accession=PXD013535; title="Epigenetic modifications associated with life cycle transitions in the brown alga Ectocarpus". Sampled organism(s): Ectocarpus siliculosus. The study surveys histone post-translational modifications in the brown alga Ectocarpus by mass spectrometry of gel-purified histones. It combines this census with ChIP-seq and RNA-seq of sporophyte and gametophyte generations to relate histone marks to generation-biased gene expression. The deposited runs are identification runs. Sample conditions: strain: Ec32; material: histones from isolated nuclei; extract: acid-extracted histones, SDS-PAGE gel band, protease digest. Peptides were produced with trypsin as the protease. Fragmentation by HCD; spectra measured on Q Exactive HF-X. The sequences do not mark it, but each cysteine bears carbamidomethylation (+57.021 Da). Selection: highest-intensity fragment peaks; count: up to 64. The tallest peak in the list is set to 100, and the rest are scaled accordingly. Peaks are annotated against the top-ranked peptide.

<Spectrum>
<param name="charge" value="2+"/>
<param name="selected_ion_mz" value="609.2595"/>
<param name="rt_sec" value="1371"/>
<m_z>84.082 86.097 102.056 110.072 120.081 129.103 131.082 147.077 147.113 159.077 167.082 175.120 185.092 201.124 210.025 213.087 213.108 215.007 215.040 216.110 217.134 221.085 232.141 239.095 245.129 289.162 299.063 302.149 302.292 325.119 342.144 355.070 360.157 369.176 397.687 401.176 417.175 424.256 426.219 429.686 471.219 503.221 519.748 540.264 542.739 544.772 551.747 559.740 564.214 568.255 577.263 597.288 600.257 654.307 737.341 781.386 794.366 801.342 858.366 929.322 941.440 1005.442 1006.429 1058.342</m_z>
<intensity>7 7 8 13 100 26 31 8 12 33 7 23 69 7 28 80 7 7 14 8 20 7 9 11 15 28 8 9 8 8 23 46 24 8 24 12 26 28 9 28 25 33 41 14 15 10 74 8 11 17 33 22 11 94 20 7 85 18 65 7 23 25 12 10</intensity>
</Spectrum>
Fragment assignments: 110.072 imm H, 120.081 imm F, 175.120 y_1, 185.092 a_2, 213.087 b_2, 217.134 int(PF-CO), 232.141 y_2, 245.129 int(PF), 289.162 y_3, 302.149 int(PFG), 342.144 b_3-H2O, 360.157 b_3, 369.176 y_9-CH4SO²⁺, 397.687 y_10-CH4SO²⁺, 401.176 y_9²⁺, 417.175 b_4, 426.219 y_4, 429.686 y_10²⁺, 471.219 y_11-CH4SO²⁺, 503.221 y_11²⁺, 519.748 y_12-CH4SO²⁺, 540.264 y_6, 551.747 y_12²⁺, 564.214 b_5, 577.263 parent-CH4SO²⁺, 597.288 y_7, 600.257 parent-H2O²⁺, 654.307 y_8, 737.341 y_9-CH4SO, 794.366 y_10-CH4SO, 801.342 y_9, 858.366 y_10, 941.440 y_11-CH4SO, 1005.442 y_11
Sequence: DPFGM(ox)GGGGHGGR
Est. probability: 0.99
Formula: C49H72N18O17S; Error: +0.1 ppm; Share of listed intensity explained: 73%; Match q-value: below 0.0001; Species: Ectocarpus siliculosus; Measured neutral mass: 1216.504 Da; Stretches of unproven order: none